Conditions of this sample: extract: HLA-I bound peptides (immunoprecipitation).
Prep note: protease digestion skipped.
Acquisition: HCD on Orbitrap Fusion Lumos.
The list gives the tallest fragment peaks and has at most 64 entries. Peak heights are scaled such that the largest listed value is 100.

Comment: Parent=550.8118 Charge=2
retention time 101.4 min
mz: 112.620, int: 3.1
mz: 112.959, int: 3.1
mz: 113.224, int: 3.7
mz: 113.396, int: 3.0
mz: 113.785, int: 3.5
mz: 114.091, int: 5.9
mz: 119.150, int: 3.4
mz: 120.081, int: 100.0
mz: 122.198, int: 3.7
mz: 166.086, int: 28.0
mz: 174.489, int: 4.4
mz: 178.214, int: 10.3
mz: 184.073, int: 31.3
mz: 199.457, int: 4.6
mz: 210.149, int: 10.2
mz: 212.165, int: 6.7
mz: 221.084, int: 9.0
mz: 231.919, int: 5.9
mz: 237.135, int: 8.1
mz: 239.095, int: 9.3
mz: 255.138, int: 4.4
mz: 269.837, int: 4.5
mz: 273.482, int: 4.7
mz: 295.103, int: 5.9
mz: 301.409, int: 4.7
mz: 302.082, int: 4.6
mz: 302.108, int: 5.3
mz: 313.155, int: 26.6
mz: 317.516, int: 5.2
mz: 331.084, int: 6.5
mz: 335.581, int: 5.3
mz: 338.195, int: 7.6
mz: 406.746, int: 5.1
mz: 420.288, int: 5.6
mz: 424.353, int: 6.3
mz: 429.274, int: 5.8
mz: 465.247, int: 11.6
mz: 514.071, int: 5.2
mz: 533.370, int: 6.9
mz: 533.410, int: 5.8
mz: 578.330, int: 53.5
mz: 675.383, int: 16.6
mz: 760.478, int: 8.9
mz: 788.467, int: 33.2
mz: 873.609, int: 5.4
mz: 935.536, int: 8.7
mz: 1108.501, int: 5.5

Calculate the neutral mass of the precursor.
1099.609 Da, calculated as (m/z − 1.00728) × 2.

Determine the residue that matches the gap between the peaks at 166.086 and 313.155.
The step is 147.069; phenylalanine (F) has residue mass 147.068 and matches it.

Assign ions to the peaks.
166.09 y1 +F, 313.16 y2 +F, 237.14 b2 +VH, 465.25 b4 +ID, 578.33 b5 +L, 675.38 b6 +P, 338.20 b6++, 788.47 b7 +L, 935.54 b8 +F, 120.08 imm(F)

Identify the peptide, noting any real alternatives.
1. VHIDLPLFF, confident

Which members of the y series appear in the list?
y1 and y2.

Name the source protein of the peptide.
BRISC and BRCA1-A complex member 2 (BABAM2, Q9NXR7), residues 310 to 318.

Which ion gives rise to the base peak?
m/z 120.081 corresponds to imm(F), i.e. the immonium ion of phenylalanine.